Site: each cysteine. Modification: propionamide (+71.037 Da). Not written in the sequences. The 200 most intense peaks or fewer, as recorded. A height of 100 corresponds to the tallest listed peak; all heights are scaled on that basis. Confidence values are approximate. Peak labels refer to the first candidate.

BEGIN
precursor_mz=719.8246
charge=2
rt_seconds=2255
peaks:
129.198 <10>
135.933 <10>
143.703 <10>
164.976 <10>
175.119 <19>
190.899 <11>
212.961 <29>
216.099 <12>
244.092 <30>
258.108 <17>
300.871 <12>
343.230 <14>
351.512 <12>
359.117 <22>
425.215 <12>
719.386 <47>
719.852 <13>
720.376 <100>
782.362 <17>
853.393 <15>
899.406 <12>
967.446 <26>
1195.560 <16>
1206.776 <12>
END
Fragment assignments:
- y1, 175.119
- y3, 425.215
- y6, 782.362
- y7, 853.393
- y8, 967.446
- y10, 1195.560
- b2, 244.092
- b3, 359.117
- a2, 216.099
Best candidate: NEDLNAEEVYSR
Chance of being right: 99%
Monoisotopic mass: 1437.6372 Da | Error: -1.8 ppm | Share of listed intensity explained: 35% | Bond coverage: 7 of 11 | Taxon: Bos taurus | Neutral mass: 1437.635 Da | Stretches of unproven order: N1-E2, E7-V9, Y10-S11

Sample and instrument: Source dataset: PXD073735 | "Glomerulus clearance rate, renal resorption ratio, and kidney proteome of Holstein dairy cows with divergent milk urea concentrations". The biological source of the sample is Bos taurus. Protein cleavage by trypsin. What were the spectra measured on? Q Exactive HF.